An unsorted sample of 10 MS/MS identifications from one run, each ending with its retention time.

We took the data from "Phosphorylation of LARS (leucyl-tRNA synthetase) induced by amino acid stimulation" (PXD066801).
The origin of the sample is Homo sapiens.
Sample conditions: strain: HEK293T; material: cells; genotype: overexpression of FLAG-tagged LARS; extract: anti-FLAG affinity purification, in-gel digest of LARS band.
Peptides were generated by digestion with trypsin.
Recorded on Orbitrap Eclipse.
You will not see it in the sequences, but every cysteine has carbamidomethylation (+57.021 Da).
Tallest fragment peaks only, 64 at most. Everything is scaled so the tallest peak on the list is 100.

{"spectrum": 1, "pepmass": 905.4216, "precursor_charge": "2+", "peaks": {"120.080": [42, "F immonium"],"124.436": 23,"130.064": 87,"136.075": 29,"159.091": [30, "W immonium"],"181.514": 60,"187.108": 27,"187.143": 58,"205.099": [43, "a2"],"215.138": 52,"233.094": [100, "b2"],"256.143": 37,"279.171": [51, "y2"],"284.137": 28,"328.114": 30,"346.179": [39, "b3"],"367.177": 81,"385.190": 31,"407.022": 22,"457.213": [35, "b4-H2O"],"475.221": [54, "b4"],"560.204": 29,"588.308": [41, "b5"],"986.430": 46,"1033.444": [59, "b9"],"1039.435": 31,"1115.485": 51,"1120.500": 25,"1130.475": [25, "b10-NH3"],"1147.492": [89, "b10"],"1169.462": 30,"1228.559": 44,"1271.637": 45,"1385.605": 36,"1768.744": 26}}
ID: TMIELSDNENPWTIF
Posterior probability: 0.99
Could also be: none close
tR = 138.2 min

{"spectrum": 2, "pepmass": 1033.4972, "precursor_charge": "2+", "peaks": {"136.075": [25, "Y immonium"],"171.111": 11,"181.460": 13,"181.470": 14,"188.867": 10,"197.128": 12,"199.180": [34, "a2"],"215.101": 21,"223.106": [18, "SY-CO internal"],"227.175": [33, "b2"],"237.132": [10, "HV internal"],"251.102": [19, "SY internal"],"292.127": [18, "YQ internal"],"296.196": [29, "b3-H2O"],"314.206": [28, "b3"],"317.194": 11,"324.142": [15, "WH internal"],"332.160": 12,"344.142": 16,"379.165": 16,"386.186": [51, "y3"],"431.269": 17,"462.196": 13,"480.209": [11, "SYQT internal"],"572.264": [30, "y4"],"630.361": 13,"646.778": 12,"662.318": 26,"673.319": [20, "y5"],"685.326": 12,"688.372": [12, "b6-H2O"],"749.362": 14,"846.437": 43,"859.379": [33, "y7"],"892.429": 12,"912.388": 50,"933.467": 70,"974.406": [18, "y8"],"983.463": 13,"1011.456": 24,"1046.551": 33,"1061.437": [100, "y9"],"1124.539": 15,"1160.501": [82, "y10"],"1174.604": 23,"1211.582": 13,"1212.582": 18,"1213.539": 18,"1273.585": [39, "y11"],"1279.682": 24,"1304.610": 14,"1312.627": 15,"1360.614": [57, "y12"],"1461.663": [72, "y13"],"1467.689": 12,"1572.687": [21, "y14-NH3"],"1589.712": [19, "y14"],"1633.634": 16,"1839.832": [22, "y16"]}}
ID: LLSYQTSLVSDGETWHVM
Posterior probability: 0.99
Could also be: none close
tR = 116.7 min

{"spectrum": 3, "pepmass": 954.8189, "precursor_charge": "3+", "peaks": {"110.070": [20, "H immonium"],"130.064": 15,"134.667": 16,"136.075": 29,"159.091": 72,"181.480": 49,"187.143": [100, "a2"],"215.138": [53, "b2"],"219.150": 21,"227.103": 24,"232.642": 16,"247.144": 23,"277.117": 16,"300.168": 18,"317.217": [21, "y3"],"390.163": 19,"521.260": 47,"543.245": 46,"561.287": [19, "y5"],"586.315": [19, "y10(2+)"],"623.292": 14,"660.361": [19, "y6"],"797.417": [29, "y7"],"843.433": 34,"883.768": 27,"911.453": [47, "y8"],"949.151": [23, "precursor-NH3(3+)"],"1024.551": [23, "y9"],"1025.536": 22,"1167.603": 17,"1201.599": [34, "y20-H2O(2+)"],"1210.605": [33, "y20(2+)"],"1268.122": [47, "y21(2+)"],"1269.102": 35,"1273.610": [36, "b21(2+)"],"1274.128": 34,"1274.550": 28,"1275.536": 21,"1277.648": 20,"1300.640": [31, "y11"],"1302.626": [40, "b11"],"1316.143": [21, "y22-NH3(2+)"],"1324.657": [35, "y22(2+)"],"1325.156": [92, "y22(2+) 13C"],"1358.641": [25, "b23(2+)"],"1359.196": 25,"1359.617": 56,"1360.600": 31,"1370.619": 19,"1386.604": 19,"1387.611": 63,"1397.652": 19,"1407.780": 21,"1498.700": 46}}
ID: TLLDSCLDRLDIFEFLNHVEDGLK
Posterior probability: 0.99
Could also be: none close
tR = 135.8 min

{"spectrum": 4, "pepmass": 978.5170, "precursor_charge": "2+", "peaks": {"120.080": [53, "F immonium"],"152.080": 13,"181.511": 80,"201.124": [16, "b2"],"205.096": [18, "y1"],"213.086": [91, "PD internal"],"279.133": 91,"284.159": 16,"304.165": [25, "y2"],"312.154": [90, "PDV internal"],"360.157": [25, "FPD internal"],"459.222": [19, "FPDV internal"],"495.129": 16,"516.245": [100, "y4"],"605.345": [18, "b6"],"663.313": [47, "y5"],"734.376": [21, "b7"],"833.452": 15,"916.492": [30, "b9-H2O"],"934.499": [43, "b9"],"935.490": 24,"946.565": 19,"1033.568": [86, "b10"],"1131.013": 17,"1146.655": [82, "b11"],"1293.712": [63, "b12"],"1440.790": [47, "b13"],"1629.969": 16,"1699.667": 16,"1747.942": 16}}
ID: TVPAHVETVVLFFPDVW
Posterior probability: 0.99
Could also be: none close
tR = 135.5 min

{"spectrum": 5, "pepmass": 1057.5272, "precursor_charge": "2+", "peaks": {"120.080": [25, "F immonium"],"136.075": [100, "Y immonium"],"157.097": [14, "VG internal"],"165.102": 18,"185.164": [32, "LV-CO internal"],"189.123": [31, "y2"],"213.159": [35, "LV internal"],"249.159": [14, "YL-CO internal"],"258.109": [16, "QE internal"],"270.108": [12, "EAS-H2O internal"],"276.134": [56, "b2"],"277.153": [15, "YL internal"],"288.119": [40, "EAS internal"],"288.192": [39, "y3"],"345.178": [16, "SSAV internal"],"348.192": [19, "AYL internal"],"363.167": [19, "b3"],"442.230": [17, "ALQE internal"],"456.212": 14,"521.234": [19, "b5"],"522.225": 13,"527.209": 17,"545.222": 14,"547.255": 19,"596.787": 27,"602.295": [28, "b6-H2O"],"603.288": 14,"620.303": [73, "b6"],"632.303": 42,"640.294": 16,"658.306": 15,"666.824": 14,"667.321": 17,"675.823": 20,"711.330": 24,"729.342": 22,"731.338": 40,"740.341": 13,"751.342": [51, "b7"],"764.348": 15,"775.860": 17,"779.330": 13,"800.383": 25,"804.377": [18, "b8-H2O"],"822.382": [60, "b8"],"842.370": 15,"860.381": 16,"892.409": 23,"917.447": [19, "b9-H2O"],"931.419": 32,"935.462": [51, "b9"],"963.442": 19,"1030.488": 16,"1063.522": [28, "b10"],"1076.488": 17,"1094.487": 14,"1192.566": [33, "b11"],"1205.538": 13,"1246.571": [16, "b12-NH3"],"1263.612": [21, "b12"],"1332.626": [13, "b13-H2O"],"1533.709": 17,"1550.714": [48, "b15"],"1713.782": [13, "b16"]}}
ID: FQSSAVMALQEASEAYLVGL
Posterior probability: 0.99
Could also be: none close
tR = 141.2 min

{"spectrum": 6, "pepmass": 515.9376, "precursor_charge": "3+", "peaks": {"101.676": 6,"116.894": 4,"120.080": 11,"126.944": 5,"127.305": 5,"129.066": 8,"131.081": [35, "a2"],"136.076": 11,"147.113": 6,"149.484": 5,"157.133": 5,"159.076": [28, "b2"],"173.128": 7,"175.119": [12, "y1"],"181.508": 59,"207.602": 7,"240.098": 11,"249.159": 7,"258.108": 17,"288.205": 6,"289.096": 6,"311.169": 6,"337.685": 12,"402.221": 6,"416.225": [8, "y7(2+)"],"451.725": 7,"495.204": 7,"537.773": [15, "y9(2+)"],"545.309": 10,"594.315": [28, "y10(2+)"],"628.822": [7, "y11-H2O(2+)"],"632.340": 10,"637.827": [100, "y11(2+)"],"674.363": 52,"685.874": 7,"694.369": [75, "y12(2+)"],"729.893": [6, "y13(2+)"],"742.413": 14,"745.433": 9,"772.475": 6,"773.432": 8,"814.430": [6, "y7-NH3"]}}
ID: SALSLNEESLGNRR
Posterior probability: 0.99
Could also be: none close
tR = 47.3 min

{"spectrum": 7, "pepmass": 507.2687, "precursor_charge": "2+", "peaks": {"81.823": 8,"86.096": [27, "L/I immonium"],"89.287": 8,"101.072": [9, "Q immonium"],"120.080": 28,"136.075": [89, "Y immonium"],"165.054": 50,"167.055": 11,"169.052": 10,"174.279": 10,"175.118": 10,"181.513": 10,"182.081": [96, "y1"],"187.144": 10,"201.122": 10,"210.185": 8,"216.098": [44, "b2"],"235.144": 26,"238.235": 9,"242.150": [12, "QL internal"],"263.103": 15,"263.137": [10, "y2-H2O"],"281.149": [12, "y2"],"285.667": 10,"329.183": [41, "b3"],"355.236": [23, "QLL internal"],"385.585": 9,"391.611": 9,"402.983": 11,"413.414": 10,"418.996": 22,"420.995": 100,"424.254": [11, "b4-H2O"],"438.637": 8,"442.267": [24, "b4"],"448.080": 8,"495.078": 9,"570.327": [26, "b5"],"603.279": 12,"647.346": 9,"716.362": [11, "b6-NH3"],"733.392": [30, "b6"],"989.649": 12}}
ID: SQLLQYVY
Posterior probability: 0.99
Could also be: none close
tR = 101.2 min

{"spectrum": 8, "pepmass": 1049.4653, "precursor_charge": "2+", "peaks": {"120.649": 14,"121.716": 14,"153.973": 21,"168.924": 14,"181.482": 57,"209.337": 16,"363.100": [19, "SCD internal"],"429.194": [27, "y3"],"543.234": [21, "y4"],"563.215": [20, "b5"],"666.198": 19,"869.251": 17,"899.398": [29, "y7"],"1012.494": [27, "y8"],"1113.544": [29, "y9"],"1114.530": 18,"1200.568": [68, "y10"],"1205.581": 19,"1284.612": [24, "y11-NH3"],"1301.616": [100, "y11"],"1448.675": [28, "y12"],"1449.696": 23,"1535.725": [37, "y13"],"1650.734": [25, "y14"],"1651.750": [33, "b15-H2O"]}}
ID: LSSCDSFTSTINELNHCL
Posterior probability: 0.99
Could also be: none close
tR = 112.7 min

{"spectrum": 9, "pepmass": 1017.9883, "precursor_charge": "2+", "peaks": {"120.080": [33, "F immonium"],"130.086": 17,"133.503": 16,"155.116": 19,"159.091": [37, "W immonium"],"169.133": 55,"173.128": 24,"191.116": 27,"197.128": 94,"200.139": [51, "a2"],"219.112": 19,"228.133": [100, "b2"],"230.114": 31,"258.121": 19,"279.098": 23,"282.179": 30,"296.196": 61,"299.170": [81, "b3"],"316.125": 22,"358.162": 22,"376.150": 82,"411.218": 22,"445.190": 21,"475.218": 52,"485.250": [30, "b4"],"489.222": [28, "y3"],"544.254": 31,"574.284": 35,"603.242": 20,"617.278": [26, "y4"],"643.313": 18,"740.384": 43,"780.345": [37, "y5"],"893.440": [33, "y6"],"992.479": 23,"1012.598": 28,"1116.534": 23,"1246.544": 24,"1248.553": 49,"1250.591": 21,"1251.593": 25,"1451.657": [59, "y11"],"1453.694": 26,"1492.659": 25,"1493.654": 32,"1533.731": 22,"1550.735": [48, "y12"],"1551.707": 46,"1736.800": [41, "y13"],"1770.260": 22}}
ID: NLAWVDSDQLLYQHFW
Posterior probability: 0.99
Could also be: none close
tR = 130.8 min

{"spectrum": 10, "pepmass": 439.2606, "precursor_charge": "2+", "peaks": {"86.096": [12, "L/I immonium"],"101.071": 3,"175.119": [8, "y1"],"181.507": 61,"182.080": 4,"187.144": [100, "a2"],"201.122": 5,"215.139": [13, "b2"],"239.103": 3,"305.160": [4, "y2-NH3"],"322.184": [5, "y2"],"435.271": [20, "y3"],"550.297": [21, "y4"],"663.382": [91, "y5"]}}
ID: TILDIFR
Posterior probability: 0.99
Could also be: none close
tR = 104.0 min